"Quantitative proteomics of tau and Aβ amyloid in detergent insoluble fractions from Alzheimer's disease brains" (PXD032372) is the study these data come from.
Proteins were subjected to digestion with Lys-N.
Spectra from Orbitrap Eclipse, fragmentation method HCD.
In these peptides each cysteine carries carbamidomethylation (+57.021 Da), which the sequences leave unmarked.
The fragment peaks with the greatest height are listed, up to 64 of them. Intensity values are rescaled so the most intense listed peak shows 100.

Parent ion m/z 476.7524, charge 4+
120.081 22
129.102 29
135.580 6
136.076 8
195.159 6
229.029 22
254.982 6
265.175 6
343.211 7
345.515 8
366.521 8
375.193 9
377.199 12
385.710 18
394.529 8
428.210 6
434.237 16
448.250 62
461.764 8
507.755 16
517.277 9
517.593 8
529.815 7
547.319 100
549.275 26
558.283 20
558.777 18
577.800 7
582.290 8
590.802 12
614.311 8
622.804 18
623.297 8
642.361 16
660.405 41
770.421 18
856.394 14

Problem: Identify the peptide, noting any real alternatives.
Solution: KERLDQPM[Oxidation]TEIVSRVS
Probability: 0.99
Next best: none

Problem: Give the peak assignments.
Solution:
| m/z | ion |
|---|---|
| 448.250 | y4 |
| 547.319 | y5 |
| 660.405 | y6 |
| 642.361 | b5 |
| 770.421 | b6 |
| 385.710 | b6 2+ |
| 434.237 | b7 2+ |
| 507.755 | b8 2+ |
| 558.283 | b9 2+ |
| 622.804 | b10 2+ |
| 343.211 | y3-H2O |
| 377.199 | b6-NH3 2+ |
| 549.275 | b9-H2O 2+ |